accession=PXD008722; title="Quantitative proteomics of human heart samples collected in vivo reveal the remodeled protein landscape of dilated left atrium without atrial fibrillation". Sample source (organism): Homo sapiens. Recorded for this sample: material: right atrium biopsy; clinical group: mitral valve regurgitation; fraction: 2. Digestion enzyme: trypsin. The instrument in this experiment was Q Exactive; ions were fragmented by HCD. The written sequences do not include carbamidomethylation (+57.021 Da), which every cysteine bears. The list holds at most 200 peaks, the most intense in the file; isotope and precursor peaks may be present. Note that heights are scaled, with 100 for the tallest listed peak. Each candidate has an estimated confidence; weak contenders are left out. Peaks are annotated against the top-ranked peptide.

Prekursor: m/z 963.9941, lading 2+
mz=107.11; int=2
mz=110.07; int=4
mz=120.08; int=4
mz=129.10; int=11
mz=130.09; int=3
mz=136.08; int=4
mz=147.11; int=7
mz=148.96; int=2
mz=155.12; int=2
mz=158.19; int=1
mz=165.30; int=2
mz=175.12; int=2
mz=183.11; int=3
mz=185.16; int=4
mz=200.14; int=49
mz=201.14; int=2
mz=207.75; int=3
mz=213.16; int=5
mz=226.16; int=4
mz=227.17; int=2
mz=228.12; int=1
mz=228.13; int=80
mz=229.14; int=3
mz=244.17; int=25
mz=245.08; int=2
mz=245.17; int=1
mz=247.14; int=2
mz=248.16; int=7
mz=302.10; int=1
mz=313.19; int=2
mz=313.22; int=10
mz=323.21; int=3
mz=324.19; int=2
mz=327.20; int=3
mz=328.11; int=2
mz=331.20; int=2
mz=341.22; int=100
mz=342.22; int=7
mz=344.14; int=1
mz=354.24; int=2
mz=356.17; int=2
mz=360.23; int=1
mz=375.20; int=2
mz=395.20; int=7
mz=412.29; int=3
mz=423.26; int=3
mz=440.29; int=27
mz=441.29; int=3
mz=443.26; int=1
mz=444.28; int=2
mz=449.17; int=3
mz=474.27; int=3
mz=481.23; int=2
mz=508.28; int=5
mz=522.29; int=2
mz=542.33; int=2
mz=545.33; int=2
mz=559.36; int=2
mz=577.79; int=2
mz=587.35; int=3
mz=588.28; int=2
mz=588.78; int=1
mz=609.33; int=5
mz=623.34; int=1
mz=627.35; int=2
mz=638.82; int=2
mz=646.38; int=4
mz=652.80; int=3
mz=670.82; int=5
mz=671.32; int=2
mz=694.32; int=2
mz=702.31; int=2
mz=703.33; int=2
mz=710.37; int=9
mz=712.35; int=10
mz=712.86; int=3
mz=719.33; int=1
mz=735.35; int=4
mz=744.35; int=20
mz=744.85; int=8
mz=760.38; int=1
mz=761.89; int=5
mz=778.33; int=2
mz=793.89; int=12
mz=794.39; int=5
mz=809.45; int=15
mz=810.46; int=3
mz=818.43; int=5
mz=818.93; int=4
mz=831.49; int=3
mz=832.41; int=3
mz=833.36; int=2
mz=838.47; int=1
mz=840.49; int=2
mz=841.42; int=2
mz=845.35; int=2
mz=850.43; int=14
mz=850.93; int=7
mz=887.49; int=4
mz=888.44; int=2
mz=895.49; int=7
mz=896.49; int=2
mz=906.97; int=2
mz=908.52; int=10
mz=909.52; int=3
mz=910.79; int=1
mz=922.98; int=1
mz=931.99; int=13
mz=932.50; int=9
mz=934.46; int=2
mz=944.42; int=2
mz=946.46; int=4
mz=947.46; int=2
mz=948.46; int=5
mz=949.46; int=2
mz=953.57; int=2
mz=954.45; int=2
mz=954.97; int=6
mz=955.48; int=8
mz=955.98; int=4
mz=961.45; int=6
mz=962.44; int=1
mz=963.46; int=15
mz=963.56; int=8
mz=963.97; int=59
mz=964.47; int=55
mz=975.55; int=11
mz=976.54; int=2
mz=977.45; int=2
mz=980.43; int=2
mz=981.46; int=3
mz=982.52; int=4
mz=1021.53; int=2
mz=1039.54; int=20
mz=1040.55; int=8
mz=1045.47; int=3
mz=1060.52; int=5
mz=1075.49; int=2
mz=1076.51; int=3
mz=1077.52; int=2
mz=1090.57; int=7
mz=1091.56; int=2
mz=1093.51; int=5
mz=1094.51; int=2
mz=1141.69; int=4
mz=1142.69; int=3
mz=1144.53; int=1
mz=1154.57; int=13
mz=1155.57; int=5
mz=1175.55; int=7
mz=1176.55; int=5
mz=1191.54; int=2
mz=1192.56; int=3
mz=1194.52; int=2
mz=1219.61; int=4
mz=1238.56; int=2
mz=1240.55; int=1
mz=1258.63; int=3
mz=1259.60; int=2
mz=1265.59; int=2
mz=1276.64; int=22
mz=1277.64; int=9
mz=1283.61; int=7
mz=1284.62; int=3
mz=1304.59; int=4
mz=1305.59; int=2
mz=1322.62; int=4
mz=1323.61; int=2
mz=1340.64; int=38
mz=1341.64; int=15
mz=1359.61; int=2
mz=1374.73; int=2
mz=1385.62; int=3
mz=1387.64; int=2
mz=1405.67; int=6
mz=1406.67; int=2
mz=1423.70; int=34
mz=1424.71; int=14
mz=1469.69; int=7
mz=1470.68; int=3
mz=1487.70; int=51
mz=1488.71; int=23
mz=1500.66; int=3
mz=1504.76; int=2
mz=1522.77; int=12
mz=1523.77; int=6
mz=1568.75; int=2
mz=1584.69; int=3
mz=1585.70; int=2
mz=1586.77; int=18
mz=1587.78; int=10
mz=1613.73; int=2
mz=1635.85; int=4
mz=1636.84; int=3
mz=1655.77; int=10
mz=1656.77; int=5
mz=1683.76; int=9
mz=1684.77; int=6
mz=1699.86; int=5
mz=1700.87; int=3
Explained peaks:
147.11 → y1
248.16 → y2
395.20 → y3
508.28 → y4
609.33 → y5
710.37 → y6
838.47 → y7
895.49 → y8
982.52 → y9
1039.54 → y10
1154.57 → y11
577.79 → y11^2+
1283.61 → y12
1340.64 → y13
670.82 → y13^2+
1487.70 → y14
744.35 → y14^2+
1586.77 → y15
793.89 → y15^2+
1699.86 → y16
850.43 → y16^2+
906.97 → y17^2+
228.13 → b2
341.22 → b3
440.29 → b4
587.35 → b5
888.44 → b8
129.10 → y1-18
130.09 → y1-17
331.20 → y3-64
444.28 → y4-64
545.33 → y5-64
646.38 → y6-64
831.49 → y8-64
975.55 → y10-64
1021.53 → y10-18
1090.57 → y11-64
1219.61 → y12-64
1265.59 → y12-18
1276.64 → y13-64
1322.62 → y13-18
638.82 → y13-64^2+
1423.70 → y14-64
1469.69 → y14-18
712.35 → y14-64^2+
735.35 → y14-18^2+
1522.77 → y15-64
1568.75 → y15-18
761.89 → y15-64^2+
1635.85 → y16-64
818.43 → y16-64^2+
841.42 → y16-18^2+
323.21 → b3-18
324.19 → b3-17
423.26 → b4-17
627.35 → b6-17
200.14 → a2
313.22 → a3
412.29 → a4
559.36 → a5
931.99 → precursor-64^2+
185.16 → LV-28 internal
213.16 → LV internal
227.17 → IL internal
245.08 → ED internal
247.14 → VF internal
302.10 → GED internal
360.23 → LVF internal
449.17 → FGED internal
120.08 → imm F
201.14 → a2 M+1
229.14 → b2 M+1
342.22 → b3 M+1
441.29 → b4 M+1
671.32 → y13^2+ M+1
712.86 → y14-64^2+ M+1
744.85 → y14^2+ M+1
794.39 → y15^2+ M+1
818.93 → y16-64^2+ M+1
850.93 → y16^2+ M+1
896.49 → y8 M+1
932.50 → precursor-64^2+ M+1
976.54 → y10-64 M+1
1040.55 → y10 M+1
1155.57 → y11 M+1
1277.64 → y13-64 M+1
1284.62 → y12 M+1
1341.64 → y13 M+1
1424.71 → y14-64 M+1
1470.68 → y14-18 M+1
1488.71 → y14 M+1
1523.77 → y15-64 M+1
1587.78 → y15 M+1
1636.84 → y16-64 M+1
1700.87 → y16 M+1
Likeliest peptide: NILVFGEDGSGKTTLM[+15.9949]TK [confident]
Chemical formula: C83H139N21O29S; Theoretical neutral mass: 1925.9768 Da; Error: -1.7 ppm; Explained intensity: 66%; Bonds covered: 17 of 17; Precursor neutral mass: 1925.974 Da; Order taken from the database: none